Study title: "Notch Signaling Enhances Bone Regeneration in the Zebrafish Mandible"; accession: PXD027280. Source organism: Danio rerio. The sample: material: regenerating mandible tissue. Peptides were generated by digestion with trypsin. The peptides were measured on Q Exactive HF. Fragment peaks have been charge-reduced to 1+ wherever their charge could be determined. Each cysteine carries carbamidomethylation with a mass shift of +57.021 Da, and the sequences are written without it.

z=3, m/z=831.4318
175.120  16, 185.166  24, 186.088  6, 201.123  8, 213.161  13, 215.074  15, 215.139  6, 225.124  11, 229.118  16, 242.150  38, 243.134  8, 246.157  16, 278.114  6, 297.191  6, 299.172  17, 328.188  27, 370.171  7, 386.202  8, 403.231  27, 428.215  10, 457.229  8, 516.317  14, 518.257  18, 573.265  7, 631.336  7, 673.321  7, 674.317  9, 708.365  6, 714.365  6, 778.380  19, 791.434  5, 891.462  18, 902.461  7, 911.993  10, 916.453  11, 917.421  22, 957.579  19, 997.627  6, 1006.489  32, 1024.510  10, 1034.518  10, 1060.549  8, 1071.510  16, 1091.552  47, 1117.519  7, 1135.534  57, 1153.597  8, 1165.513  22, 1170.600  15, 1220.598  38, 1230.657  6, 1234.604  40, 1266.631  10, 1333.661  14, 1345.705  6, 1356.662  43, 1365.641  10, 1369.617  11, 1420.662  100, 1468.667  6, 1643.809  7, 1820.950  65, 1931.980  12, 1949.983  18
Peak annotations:
175.120 y1 +R
246.157 y2 +A
708.365 y6
1024.510 y9 +STQ
1266.631 y11 +NK
1820.950 y17
1949.983 y18 +E
1060.549 y20++ +GL
1931.980 b19
1006.489 y9-H2O
902.461 y17-NH3++
Putative peptide: AFGPGLEPTGVTVNKSTQFTVDAR, probability 90%
Modified residues: none; Elemental formula: C110H174N30O36; Calculated mass: 2491.2707 Da; Error: +1.2 ppm; Intensity explained: 18%; Protein match: Filamin-C isoform X1 (flnca, A0AC58IZ27); Protein's organism: Danio rerio; Measured neutral mass: 2491.274 Da; Residues whose order the peaks leave open: A1-P4, G5-L6, P8-V13, N14-K15, S16-Q18, T20-D22